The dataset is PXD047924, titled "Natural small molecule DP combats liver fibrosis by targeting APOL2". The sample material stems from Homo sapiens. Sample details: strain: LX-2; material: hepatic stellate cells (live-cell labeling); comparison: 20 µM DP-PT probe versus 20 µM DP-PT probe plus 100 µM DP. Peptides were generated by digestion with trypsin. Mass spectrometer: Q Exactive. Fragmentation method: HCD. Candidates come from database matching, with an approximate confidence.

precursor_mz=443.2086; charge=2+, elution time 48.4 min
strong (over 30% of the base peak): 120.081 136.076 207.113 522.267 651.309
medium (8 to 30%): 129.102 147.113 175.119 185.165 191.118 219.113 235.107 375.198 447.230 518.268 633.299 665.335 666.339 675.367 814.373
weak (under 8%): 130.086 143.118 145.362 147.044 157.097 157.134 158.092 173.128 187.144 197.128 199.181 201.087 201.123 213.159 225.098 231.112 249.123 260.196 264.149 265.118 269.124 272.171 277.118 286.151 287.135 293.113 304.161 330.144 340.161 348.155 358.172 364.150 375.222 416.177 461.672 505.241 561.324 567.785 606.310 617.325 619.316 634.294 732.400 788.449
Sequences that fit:
1. AYEFAER (very strong)
Calculated mass: 884.4028 Da
Error: -0.2 ppm
Matched intensity: 76%
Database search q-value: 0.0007
Order not shown by the fragments: none
Annotation: 175.119: y1; 304.161: y2; 375.198: y3; 522.267: y4; 651.309: y5; 814.373: y6; 235.107: b2; 364.150: b3; 158.092: y1-NH3; 286.151: y2-H2O; 287.135: y2-NH3; 358.172: y3-NH3; 505.241: y4-NH3; 633.299: y5-H2O; 207.113: a2; 191.118: internal FA-CO; 201.087: internal AE; 219.113: internal FA; 249.123: internal EF-CO; 265.118: internal YE-CO; 277.118: internal EF; 293.113: internal YE; 330.144: internal EFA-H2O; 348.155: internal EFA; 120.081: immonium F; 136.076: immonium Y